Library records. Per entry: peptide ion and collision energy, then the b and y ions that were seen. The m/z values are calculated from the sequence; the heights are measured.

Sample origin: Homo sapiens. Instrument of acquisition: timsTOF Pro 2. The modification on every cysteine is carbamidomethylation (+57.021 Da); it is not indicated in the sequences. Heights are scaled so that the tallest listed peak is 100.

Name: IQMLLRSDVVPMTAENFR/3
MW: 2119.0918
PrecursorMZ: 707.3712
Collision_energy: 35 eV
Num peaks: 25
242.1499 49 b2
322.1874 29 y2
373.1904 52 b3
434.7027 35 y7²⁺
436.2303 19 y3
479.2629 47 b8²⁺
483.2291 50 y8²⁺
486.2745 29 b4
565.2729 50 y4
578.3314 36 b10²⁺
636.3100 23 y5
737.3577 37 y6
742.9018 50 b13²⁺
755.4597 8 b6
761.3776 28 y13²⁺
817.9196 43 y14²⁺
868.3982 18 y7
874.4616 19 y15²⁺
939.9819 49 y16²⁺
957.5186 21 b8
965.4509 100 y8
1004.0112 51 y17²⁺
1056.5870 40 b9
1064.5193 8 y9
1155.6554 37 b10

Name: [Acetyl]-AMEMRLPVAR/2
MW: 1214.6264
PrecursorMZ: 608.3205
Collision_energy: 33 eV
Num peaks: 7
374.1380 24 b3
442.2773 81 y4
555.3613 100 y5
661.2796 16 b5
774.3637 35 b6
970.4849 48 b8
1041.5220 17 b9

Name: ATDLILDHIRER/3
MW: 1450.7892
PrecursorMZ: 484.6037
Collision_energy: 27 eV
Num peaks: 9
288.1190 9 b3
355.7065 45 y5²⁺
401.2031 54 b4
413.2199 49 y6²⁺
469.7620 100 y7²⁺
526.3040 65 y8²⁺
582.8460 49 y9²⁺
640.3595 65 y10²⁺
690.8834 40 y11²⁺

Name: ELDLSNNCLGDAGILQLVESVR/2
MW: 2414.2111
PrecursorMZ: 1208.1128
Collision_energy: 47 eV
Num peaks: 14
361.2194 77 y3
471.2449 65 b4
490.2620 48 y4
589.3304 23 y5
702.4145 52 y6
830.4730 21 y7
943.5571 100 y8
946.3935 44 b8
1059.4775 23 b9
1184.6997 23 y11
1302.5631 21 b12
1356.7482 79 y13
1469.8323 58 y14
1472.6686 23 b14

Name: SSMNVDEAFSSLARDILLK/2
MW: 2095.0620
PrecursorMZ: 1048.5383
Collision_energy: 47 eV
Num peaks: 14
260.1969 74 y2
373.2809 30 y3
420.1548 30 b4
486.3650 13 y4
519.2231 100 b5
634.2501 25 b6
757.4930 63 y6
828.5302 26 y7
834.3298 33 b8
1028.6462 39 y9
1115.6783 15 y10
1262.7467 30 y11
1333.7838 28 y12
1577.8534 40 y14

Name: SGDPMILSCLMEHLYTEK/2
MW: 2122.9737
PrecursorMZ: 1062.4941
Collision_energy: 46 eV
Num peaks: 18
357.1405 26 b4
377.2031 21 y3
488.1810 22 b5
540.2664 30 y4
601.2650 100 b6
653.3505 35 y5
714.3491 41 b7
790.4094 31 y6
801.3811 33 b8
919.4520 27 y7
1163.5765 15 y9
1205.5363 15 b11
1323.6072 17 y10
1334.5789 27 b12
1410.6392 8 y11
1523.7233 15 y12
1584.7219 16 b14
1636.8074 8 y13

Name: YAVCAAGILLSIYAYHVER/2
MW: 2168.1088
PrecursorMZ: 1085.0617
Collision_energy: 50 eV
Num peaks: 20
235.1077 37 b2
304.1616 74 y2
334.1761 16 b3
403.2299 65 y3
494.2068 53 b4
540.2889 54 y4
565.2439 31 b5
636.2810 78 b6
693.3025 31 b7
703.3522 57 y5
774.3893 63 y6
806.3865 16 b8
919.4706 18 b9
937.4526 15 y7
1050.5367 18 y8
1137.5687 100 y9
1250.6528 16 y10
1363.7368 38 y11
1533.8424 31 y13
1604.8795 15 y14

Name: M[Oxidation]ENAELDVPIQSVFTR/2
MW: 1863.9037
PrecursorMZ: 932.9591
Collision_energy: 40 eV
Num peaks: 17
277.0853 100 b2
391.1282 39 b3
423.2350 37 y3
462.1653 30 b4
522.3035 39 y4
591.2079 39 b5
609.3355 75 y5
704.2920 58 b6
737.3940 19 y6
819.3189 31 b7
918.3873 33 b8
947.5309 48 y8
1046.5994 57 y9
1161.6262 15 y10
1274.7103 85 y11
1403.7529 16 y12
1474.7900 33 y13

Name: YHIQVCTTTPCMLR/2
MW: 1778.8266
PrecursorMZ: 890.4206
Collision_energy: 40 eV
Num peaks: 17
301.1295 100 b2
414.2136 100 b3
419.2435 31 y3
542.2722 27 b4
579.2742 31 y4
641.3406 88 b5
676.3269 48 y5
777.3746 78 y6
801.3712 12 b6
878.4223 49 y7
979.4700 30 y8
1003.4666 17 b8
1104.5143 33 b9
1139.5006 62 y9
1238.5690 42 y10
1366.6276 27 y11
1479.7117 12 y12

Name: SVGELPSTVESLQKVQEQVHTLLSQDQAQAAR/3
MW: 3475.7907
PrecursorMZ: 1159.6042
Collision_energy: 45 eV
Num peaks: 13
317.1932 100 y3
486.2558 80 b5
516.2889 69 y5
583.3086 67 b6
870.4567 35 b9
887.4330 31 y8
974.4650 35 y9
1088.5659 13 b20²⁺
1200.6332 65 y11
1301.6808 13 y12
1417.2325 27 b26²⁺
1496.2783 27 y27²⁺
1665.8667 13 y15

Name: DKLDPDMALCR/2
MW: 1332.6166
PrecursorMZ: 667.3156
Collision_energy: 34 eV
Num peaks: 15
244.1292 30 b2
335.1496 19 y2
357.2133 32 b3
448.2337 27 y3
472.2402 100 b4
519.2708 11 y4
569.2930 22 b5
650.3113 37 y5
765.3382 27 y6
815.3604 11 b7
862.3910 64 y7
886.3975 21 b8
977.4179 19 y8
999.4816 5 b9
1090.5020 13 y9

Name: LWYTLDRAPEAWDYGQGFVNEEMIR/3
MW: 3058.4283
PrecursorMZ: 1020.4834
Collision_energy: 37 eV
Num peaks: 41
288.2030 71 y2
300.1707 78 b2
419.2435 58 y3
463.2340 15 b3
548.2861 34 y4
611.7979 37 y10²⁺
623.3168 63 b10²⁺
640.3086 43 y11²⁺
658.8353 34 b11²⁺
677.3287 66 y5
721.8403 37 y12²⁺
751.8750 72 b12²⁺
779.3538 40 y13²⁺
791.3716 34 y6
792.3926 48 b6
809.3884 55 b13²⁺
872.3934 37 y14²⁺
890.4400 15 y7
919.4308 58 b15²⁺
948.4938 48 b7
983.4601 15 b16²⁺
1011.9709 55 b17²⁺
1019.5309 17 b8
1020.9597 58 y17²⁺
1085.5051 83 b18²⁺
1094.5299 20 y9
1134.5288 32 y19²⁺
1135.0393 37 b19²⁺
1192.0422 60 y20²⁺
1222.5885 17 y10
1245.6262 17 b10
1248.5842 18 y21²⁺
1256.5820 72 b21²⁺
1279.6100 55 y11
1299.1082 68 y22²⁺
1316.6633 17 b11
1321.1034 82 b22²⁺
1380.6398 51 y23²⁺
1386.6235 100 b23²⁺
1557.7002 68 y13
1617.7697 17 b13

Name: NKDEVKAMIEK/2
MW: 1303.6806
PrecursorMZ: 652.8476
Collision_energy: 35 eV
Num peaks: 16
243.1452 16 b2
276.1554 32 y2
358.1721 100 b3
389.2395 41 y3
487.2147 14 b4
520.2800 12 y4
586.2831 59 b5
591.3171 59 y5
714.3781 12 b6
719.4120 45 y6
818.4804 56 y7
916.4557 18 b8
947.5230 44 y8
1029.5398 16 b9
1062.5499 79 y9
1158.5823 29 b10

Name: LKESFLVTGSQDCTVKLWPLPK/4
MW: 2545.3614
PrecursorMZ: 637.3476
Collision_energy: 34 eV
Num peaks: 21
242.1863 28 b2
244.1656 100 y2
357.2496 25 y3
454.3024 73 y4
490.8182 26 y8²⁺
531.7951 11 b10²⁺
541.3420 25 y9²⁺
605.3293 52 b5
640.3817 66 y5
678.8708 29 y11²⁺
718.4134 88 b6
742.9001 62 y12²⁺
753.4658 59 y6
814.9269 13 y14²⁺
817.4818 10 b7
865.4507 72 y15²⁺
881.5607 48 y7
1081.6769 28 y9
1095.5668 28 b19²⁺
1241.7075 39 y10
1356.7344 46 y11